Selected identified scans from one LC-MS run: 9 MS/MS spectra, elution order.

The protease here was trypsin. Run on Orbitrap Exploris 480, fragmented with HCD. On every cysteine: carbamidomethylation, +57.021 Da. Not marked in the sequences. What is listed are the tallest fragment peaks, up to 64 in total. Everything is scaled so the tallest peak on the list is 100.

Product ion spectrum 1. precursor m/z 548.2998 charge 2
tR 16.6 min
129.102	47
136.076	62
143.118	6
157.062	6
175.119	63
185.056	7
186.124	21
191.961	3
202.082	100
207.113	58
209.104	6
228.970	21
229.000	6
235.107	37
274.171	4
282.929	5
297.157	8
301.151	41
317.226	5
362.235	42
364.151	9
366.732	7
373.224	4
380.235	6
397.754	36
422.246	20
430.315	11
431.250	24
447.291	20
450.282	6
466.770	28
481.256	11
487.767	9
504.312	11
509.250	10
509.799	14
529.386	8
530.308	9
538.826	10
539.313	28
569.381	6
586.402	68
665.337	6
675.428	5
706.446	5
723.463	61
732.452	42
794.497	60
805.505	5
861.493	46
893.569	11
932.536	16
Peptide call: YAEGKPFKR - confident
Precursor error: -2.0 ppm
Share of listed intensity explained: 38%
Explained peaks: imm Y (136.076); y1 (175.119); a2 (207.113); b2 (235.107); y4(2+) (274.171); b3 (364.151); y6(2+) (366.732); int KPF (373.224); y7-18(2+) (422.246); y7(2+) (431.250); y3 (450.282); y8(2+) (466.770); y4-17 (530.308); y5 (675.428); y6 (732.452); y7 (861.493); y8 (932.536)

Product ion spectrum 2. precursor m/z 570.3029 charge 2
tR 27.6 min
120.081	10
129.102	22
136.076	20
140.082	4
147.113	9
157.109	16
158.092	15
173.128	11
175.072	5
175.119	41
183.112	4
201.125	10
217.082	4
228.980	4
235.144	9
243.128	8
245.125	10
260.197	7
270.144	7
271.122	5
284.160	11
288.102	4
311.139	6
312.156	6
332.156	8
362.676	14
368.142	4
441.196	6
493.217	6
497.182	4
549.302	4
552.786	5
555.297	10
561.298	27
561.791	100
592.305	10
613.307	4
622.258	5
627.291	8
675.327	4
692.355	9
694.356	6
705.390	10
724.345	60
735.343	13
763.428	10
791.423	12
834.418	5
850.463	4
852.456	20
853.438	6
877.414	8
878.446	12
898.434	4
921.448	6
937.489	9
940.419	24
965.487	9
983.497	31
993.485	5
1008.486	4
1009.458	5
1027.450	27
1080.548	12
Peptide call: RMFLGSVSSR - confident
Precursor error: -0.4 ppm
Share of listed intensity explained: 46%
Explained peaks: imm F (120.081); y1-18 (157.109); y1-17 (158.092); int SS (175.072); y1 (175.119); y2-17 (245.125); b2-17 (271.122); y3-17 (332.156); precursor-18(2+) (561.298); precursor-17(2+) (561.791); y6 (592.305); b6-17 (675.327); b6 (692.355); y7 (705.390); a7 (763.428); b7 (791.423); y8 (852.456); a9 (937.489); b9 (965.487); y9 (983.497)
Likely also present: ISSEPGTYMR, 2+, precursor 570.77. Ions: b2 (201.125); y5 (627.291); y6 (724.345); y8 (940.419); y9 (1027.450)

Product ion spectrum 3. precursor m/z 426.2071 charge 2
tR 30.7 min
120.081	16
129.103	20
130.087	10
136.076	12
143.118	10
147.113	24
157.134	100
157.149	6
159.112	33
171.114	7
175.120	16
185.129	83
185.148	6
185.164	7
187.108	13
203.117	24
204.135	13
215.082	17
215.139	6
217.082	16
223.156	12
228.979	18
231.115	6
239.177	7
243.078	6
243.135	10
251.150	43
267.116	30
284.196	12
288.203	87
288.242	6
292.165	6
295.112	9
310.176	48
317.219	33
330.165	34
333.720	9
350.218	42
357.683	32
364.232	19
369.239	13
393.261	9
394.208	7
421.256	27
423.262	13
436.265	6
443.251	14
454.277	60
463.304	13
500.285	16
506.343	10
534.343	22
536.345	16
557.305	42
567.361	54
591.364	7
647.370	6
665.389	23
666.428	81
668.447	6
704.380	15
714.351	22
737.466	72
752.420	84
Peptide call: M(ox)FGPDIR - fairly confident
Precursor error: -1.3 ppm
Share of listed intensity explained: 16%
Explained peaks: imm F (120.081); y1 (175.120); b2-64 (231.115); a2 (267.116); y2 (288.203); b2 (295.112); precursor-64(2+) (394.208); y4 (500.285); y5 (557.305); y6 (704.380)

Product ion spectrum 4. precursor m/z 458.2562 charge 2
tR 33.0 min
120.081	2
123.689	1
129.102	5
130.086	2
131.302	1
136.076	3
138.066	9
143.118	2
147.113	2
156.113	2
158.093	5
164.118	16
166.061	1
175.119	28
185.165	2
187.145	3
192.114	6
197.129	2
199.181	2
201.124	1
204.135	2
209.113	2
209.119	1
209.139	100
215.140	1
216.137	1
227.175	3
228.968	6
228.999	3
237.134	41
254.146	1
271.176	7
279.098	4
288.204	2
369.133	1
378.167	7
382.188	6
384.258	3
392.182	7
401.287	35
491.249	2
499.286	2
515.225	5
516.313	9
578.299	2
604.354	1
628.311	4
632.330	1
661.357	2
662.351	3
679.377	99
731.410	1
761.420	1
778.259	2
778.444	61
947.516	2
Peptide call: HVYDLLR - confident
Precursor error: +0.5 ppm
Share of listed intensity explained: 83%
Explained peaks: imm Y (136.076); y1-17 (158.093); y1 (175.119); int LL-28 (199.181); a2 (209.139); int LL (227.175); b2 (237.134); y2-17 (271.176); int YD (279.098); y2 (288.204); int VYD (378.167); b3-18 (382.188); y3-17 (384.258); int YDL (392.182); y3 (401.287); int VYDL (491.249); y4-17 (499.286); b4 (515.225); y4 (516.313); b5 (628.311); y5-17 (662.351); y5 (679.377); y6-17 (761.420); y6 (778.444)

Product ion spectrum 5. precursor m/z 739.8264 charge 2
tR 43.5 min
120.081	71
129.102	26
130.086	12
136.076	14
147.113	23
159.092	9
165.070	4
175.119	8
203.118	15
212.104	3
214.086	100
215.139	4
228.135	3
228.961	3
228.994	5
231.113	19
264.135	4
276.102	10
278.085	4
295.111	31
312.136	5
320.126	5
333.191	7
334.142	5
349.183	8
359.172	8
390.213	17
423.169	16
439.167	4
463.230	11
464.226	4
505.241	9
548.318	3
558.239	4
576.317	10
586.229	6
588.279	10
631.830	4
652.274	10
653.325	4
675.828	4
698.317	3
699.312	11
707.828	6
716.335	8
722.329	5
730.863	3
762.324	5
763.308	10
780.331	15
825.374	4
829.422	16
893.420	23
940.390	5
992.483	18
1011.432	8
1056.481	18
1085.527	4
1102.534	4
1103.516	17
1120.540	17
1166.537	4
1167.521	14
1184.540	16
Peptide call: FM(ox)QYLQM(ox)DGWK - confident
Precursor error: +0.8 ppm
Share of listed intensity explained: 64%
Explained peaks: imm F (120.081); y1-18 (129.102); y1-17 (130.086); imm Y (136.076); y1 (147.113); imm W (159.092); b2-64 (231.113); int M(ox)Q (276.102); b2 (295.111); y2 (333.191); b3-64 (359.172); y3 (390.213); b3 (423.169); int M(ox)QY (439.167); y4 (505.241); a4 (558.239); b4 (586.229); y5-64 (588.279); y5 (652.274); b5 (699.312); precursor-64(2+) (707.828); y6-64 (716.335); y6-18 (762.324); y6-17 (763.308); y6 (780.331); y7-64 (829.422); y7 (893.420); y8-64 (992.483); y8 (1056.481); y9-64 (1120.540); y9-18 (1166.537); y9-17 (1167.521); y9 (1184.540)

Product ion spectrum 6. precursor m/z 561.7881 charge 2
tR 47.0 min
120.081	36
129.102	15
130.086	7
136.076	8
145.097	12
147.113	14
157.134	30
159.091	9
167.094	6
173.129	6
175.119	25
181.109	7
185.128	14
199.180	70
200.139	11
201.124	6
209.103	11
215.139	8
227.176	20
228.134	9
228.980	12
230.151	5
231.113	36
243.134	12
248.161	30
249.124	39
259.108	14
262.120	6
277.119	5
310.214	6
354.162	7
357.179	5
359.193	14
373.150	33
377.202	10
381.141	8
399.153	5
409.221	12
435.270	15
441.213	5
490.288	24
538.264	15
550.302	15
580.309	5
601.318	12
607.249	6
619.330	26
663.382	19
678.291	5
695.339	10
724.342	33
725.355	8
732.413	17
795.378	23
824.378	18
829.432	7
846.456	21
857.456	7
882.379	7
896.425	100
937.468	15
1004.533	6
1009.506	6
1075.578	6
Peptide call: EFNLELETK - confident
Precursor error: +1.1 ppm
Share of listed intensity explained: 33%
Explained peaks: imm F (120.081); y1-18 (129.102); y1-17 (130.086); y1 (147.113); y2-18 (230.151); y2 (248.161); a2 (249.124); b2-18 (259.108); b2 (277.119); int NLE (357.179); y3-18 (359.193); b3-18 (373.150); y3 (377.202); y4 (490.288); y5-18 (601.318); y5 (619.330); y6 (732.413); y7-17 (829.432); y7 (846.456)

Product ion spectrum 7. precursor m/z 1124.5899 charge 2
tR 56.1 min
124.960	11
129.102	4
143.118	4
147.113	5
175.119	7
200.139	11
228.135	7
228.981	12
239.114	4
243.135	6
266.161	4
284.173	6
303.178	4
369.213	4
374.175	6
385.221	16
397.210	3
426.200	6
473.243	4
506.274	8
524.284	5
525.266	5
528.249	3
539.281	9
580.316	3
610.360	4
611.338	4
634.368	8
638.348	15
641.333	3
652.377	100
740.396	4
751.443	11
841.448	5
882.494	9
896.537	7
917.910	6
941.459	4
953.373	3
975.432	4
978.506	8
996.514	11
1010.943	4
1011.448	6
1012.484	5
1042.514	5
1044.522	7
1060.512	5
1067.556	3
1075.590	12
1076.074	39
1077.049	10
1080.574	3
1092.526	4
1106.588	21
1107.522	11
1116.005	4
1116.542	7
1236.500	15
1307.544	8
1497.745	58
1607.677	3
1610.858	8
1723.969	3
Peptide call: VPEAQLIPANVGGYVEHEGIR - fairly confident
Precursor error: +0.2 ppm
Share of listed intensity explained: 24%
Explained peaks: y1 (175.119); a4 (369.213); b4 (397.210); int PEAQ (426.200); b5 (525.266); int PEAQL (539.281); a6 (610.360); y5 (611.338); b6 (638.348); b7 (751.443); y9-17 (1042.514); y10 (1116.542); y14 (1497.745); y15 (1610.858)

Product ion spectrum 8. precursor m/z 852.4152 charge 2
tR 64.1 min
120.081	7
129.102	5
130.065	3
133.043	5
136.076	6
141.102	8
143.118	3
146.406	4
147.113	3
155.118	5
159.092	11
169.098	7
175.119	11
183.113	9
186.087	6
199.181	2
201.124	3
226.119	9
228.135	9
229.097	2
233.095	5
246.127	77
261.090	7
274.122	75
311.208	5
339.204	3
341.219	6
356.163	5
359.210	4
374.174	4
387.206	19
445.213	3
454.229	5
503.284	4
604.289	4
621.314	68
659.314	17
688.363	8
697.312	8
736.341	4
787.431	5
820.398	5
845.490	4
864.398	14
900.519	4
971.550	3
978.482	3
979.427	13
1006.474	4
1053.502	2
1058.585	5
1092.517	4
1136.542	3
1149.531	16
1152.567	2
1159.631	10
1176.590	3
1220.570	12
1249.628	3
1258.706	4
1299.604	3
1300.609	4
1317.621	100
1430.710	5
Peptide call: CLIPAGIDQDPYWR - confident
Precursor error: +1.2 ppm
Share of listed intensity explained: 74%
Explained peaks: a1 (133.043); imm Y (136.076); int PA-28 (141.102); imm W (159.092); int PA (169.098); y1 (175.119); int PAG (226.119); a2 (246.127); b2 (274.122); int IPAG (339.204); a3 (359.210); b3 (387.206); int PAGID (454.229); y4-17 (604.289); y4 (621.314); y11(2+) (659.314); y5 (736.341); y6 (864.398); y7 (979.427); y8 (1092.517); y9 (1149.531); y10 (1220.570); y11-18 (1299.604); y11-18 13C (1300.609); y11 (1317.621); y12 (1430.710)
Likely also present: EMLAVTSAIVGQGLGEK, 2+, precursor 851.96. Ions: y1 (147.113); b2 (261.090); b3 (374.174); b4 (445.213); y5 (503.284); y7 (688.363); y8 (787.431); y9 (900.519); y10 (971.550); y11 (1058.585); y12 (1159.631); y13 (1258.706)

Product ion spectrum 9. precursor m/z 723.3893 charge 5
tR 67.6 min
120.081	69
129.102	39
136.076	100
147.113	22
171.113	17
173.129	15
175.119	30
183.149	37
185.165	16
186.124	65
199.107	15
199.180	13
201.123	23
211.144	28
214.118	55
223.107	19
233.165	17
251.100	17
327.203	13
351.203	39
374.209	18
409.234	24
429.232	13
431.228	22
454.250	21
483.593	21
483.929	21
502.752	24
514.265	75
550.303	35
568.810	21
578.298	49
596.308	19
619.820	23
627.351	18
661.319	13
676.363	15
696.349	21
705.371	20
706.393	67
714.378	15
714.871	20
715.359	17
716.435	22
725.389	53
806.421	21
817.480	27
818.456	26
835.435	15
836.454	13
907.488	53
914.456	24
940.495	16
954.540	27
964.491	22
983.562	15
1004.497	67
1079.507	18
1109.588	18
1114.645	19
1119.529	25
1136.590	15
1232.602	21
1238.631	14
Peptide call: LFDKLVTPSLVQPTFVTDYPIETTPLCKPHR - fairly confident
Precursor error: +1.1 ppm
Share of listed intensity explained: 33%
Explained peaks: imm F (120.081); imm Y (136.076); y1 (175.119); a2 (233.165); int YPI (374.209); y3 (409.234); y7(2+) (454.250); y12(3+) (483.593); y12(3+) 13C (483.929); y10(2+) (619.820); int PTFVTD (661.319); y11(2+) (676.363); b6 (716.435); y13(2+) (806.421); b7 (817.480); y7 (907.488); y15(2+) (914.456); b9-18 (983.562); y9 (1109.588); b10 (1114.645); y10 (1238.631)